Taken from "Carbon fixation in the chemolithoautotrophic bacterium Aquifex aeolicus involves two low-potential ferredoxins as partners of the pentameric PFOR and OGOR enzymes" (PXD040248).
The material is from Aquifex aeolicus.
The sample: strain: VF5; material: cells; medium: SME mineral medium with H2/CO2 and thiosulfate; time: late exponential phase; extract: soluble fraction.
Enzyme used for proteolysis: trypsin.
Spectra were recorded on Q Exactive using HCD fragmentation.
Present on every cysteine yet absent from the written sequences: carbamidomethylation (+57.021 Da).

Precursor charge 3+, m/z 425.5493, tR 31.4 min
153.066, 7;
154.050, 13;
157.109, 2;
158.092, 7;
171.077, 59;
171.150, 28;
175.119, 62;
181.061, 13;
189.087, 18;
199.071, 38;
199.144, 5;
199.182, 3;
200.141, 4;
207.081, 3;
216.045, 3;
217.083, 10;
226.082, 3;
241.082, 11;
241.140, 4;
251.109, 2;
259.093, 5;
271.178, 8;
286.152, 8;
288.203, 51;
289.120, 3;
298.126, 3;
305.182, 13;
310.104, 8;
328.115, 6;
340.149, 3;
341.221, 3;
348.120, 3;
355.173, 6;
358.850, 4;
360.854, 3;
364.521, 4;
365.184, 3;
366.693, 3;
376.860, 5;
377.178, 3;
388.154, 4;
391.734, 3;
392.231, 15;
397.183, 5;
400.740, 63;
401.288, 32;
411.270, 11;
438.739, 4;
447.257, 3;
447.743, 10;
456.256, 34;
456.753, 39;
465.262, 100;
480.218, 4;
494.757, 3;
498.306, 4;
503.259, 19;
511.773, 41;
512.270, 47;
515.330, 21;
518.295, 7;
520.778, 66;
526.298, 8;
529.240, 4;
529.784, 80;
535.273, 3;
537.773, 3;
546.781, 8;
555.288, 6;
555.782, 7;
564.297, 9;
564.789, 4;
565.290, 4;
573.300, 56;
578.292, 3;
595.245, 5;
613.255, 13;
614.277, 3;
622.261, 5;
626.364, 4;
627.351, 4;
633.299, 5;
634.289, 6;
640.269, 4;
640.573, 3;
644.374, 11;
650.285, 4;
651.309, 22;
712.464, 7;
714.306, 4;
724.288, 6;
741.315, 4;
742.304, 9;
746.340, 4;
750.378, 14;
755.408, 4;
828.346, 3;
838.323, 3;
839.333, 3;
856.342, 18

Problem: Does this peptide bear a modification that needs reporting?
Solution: No.

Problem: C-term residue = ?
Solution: R = arginine.

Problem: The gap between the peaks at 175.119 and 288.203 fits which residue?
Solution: Gap of 113.084 observed, consistent with residue mass 113.084 for leucine or isoleucine (L/I).

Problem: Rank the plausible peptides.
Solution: ESEERENLIR
P(correct): 0.99

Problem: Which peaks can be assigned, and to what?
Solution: 157.11: y1-H2O; 158.09: y1-NH3; 175.12: y1; 189.09: a2; 199.07: b2-H2O; 217.08: b2; 241.08: int(EE-H2O); 259.09: int(EE); 271.18: y2-NH3; 286.15: int(ER); 288.20: y2; 328.12: b3-H2O; 341.22: int(NLI); 391.73: y6-H2O++; 392.23: y6-NH3++; 400.74: y6++; 401.29: y3; 456.26: y7-H2O++; 456.75: y7-NH3++; 465.26: y7++; 498.31: y4-NH3; 515.33: y4; 520.78: y8-H2O++; 529.24: int(EREN); 529.78: y8++; 564.30: y9-H2O++; 564.79: y9-NH3++; 565.29: y9-NH3++ isotope; 573.30: y9++; 613.26: b5-H2O; 626.36: y5-H2O; 627.35: y5-NH3; 644.37: y5; 742.30: b6-H2O; 856.34: b7-H2O

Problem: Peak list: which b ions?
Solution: b2.

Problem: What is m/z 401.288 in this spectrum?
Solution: At m/z 401.288: y3, corresponding to the last 3 residues (LIR), charge 1+.

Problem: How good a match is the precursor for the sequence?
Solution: Calculated m/z 425.5494 implies an error of -0.1 ppm.